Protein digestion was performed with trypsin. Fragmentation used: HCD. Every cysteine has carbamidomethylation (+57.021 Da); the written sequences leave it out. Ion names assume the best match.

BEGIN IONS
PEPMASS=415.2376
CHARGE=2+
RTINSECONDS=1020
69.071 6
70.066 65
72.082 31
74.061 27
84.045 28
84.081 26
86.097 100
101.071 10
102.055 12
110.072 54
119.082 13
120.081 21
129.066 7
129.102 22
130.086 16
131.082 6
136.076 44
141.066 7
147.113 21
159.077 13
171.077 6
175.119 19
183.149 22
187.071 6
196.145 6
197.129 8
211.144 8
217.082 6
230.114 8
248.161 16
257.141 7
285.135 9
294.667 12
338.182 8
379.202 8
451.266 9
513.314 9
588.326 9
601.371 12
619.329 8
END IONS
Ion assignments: none made
Leading candidate: unidentified